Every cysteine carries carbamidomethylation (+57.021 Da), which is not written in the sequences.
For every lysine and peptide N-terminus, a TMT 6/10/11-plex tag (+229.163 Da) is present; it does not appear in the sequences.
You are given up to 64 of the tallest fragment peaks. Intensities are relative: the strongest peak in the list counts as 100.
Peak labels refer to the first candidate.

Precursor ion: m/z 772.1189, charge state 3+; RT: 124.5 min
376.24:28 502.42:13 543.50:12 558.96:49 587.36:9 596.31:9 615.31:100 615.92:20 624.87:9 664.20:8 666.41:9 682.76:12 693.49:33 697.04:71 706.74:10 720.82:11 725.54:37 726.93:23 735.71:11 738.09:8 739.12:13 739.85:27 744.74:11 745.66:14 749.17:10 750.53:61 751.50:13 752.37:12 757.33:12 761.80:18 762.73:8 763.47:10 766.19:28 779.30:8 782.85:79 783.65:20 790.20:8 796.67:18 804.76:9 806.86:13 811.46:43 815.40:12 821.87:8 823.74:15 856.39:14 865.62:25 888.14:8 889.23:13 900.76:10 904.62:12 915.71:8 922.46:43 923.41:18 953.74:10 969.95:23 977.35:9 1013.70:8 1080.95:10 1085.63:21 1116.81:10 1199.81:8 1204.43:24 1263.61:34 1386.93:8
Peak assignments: 376.24 is y1 +K, 596.31 is y3 +GY, 693.49 is y4 +P, 750.53 is y5 +G, 865.62 is y6 +N[+0.9840], 922.46 is y7 +G, 1085.63 is y8 +Y, 543.50 is y8^2+, 587.36 is b1 +K, 502.42 is b5^2+, 1116.81 is b6 +I, 558.96 is b6^2+, 615.31 is b7^2+ +L, 697.04 is b8^2+ +Y, 725.54 is b9^2+ +G, 782.85 is b10^2+ +N[+0.9840], 811.46 is b11^2+ +G, 915.71 is b4-17, 766.19 is p-18^3+, 751.50 is y5 M+1, 923.41 is y7 M+1
Leading candidate: KPFTAILYGN[+0.9840]GPGYK
Reliability: 0.98
Chemical formula: C102[13C]12H175N20[15N]3O27 | Monoisotopic mass: 2313.3341 Da | Precursor mass error: +0.3 ppm | Matched intensity: 56% | Backbone bonds with an ion: 10 of 14 | Species: Homo sapiens | Observed mass: 2313.335 Da | Stretches of unproven order: P2-A5, G13-Y14

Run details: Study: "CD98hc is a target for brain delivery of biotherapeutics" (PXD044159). organism=Homo sapiens. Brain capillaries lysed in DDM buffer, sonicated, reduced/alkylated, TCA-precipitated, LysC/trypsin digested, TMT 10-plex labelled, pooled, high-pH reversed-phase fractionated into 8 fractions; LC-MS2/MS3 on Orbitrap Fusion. Peptides were generated by digestion with trypsin. Instrument: Orbitrap Fusion; fragmentation: CID. Fragment m/z values are accurate only to about 0.5.